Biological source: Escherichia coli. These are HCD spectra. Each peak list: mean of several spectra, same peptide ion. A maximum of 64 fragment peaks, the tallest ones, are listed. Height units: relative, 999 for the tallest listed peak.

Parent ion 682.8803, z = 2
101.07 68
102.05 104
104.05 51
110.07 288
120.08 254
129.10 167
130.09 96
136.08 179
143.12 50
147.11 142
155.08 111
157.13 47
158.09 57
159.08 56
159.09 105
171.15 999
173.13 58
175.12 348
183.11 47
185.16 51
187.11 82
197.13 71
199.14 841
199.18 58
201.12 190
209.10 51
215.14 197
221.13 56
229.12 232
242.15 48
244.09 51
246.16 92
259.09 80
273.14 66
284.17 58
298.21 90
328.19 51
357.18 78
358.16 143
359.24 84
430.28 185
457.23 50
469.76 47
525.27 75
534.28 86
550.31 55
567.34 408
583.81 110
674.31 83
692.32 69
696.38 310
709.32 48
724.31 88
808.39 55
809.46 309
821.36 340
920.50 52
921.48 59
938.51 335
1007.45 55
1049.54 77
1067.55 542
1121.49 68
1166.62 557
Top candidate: VVVEELEHALAR
Confidence: 99%
Competing matches: none
Share of listed intensity explained: 69%
From protein: 3-oxoacyl-[acyl-carrier-protein] synthase 1 (fabB, P0A953)
Taxon: Escherichia coli
Marked peaks: 175.12 is y1 | 246.16 is y2 | 359.24 is y3 | 430.28 is y4 | 567.34 is y5 | 696.38 is y6 | 809.46 is y7 | 938.51 is y8 | 469.76 is y8^2 | 1067.55 is y9 | 534.28 is y9^2 | 1166.62 is y10 | 583.81 is y10^2 | 199.14 is b2 | 298.21 is b3 | 158.09 is y1-NH3 | 550.31 is y5-NH3 | 920.50 is y8-H2O | 921.48 is y8-NH3 | 1049.54 is y9-H2O | 525.27 is y9-H2O^2 | 171.15 is a2 | 201.12 is internal-VE-CO | 209.10 is internal-HA | 229.12 is internal-VE | 259.09 is internal-EE | 328.19 is internal-VVE | 358.16 is internal-VEE | 457.23 is internal-VVEE | 102.05 is imm. E | 110.07 is imm. H